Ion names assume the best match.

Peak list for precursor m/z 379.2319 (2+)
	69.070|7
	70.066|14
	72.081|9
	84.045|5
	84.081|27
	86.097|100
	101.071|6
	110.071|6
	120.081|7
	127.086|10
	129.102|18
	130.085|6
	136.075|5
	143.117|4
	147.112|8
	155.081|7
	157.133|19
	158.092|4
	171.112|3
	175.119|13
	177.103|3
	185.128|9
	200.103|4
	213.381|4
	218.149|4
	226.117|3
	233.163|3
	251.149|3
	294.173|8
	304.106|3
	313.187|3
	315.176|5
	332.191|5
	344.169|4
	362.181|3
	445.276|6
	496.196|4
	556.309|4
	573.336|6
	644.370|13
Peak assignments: 147.112 [y1 +K]; 218.149 [y2 +A]; 332.191 [y3 +N]; 445.276 [y4 +L]; 573.336 [y5 +Q]; 644.370 [y6 +A]; 185.128 [b2 +IA]; 313.187 [b3 +Q]; 129.102 [y1-H2O]; 130.085 [y1-NH3]; 556.309 [y5-NH3]; 157.133 [a2]; 200.103 [int(AQ)]; 84.045 [immonium Q-NH3]; 84.081 [immonium K-NH3]; 86.097 [immonium L/I]; 101.071 [immonium Q]
Likeliest peptide: IAQLNAK
Confidence: 0.99
PTMs: none
Chemical formula: C33H60N10O10
Error: -0.2 ppm
Bonds covered: 6 of 6
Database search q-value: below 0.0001
Neutral mass: 756.449 Da
Order not shown by the fragments: none

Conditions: Organism: Maribacter sp. MAR_2009_72. Digested with trypsin. Instrument = Q Exactive HF; fragmentation = HCD.